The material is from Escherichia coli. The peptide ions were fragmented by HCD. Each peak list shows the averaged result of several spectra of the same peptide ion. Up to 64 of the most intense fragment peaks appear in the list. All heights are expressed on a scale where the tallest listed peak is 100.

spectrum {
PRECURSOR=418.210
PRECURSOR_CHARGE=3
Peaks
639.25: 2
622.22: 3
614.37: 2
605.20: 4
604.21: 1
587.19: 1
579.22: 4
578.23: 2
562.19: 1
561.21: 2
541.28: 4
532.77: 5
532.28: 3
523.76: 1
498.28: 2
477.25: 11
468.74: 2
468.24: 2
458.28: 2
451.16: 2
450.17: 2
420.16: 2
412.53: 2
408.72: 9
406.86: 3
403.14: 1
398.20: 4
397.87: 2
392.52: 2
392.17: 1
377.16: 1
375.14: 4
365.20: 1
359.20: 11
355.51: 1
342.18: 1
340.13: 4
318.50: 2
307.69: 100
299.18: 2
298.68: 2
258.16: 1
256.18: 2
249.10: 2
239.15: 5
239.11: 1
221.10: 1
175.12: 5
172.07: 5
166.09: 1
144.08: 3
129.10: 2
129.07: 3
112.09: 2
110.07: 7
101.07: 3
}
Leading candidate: (carb)-QQHSDVRPSR
Confidence in the match: 99%
Matched intensity: 78%
Protein: Uncharacterized protein YjbR (yjbR, P0AF50)
Protein's organism: Escherichia coli
Residues the ladder does not order: P8-S9
Peak labels: 101.07 -> immonium Q | 110.07 -> immonium H | 112.09 -> immonium R-NH3 | 144.08 -> a1 | 172.07 -> b1 | 175.12 -> y1 | 256.18 -> int. VR | 258.16 -> y4²⁺ | 298.68 -> y5-H2O²⁺ | 299.18 -> y5-NH3²⁺ | 307.69 -> y5²⁺ | 318.50 -> y8³⁺ | 340.13 -> int. HSD | 342.18 -> y3-NH3 | 359.20 -> y3 | 365.20 -> y6²⁺ | 408.72 -> y7²⁺ | 412.53 -> precursor-NH3³⁺ | 420.16 -> b3-NH3 | 468.24 -> y8-H2O²⁺ | 468.74 -> y8-NH3²⁺ | 477.25 -> y8²⁺ | 498.28 -> y4-NH3 | 532.28 -> y9-H2O²⁺ | 532.77 -> y9-NH3²⁺ | 541.28 -> y9²⁺ | 614.37 -> y5 | 622.22 -> b5-NH3 | 639.25 -> b5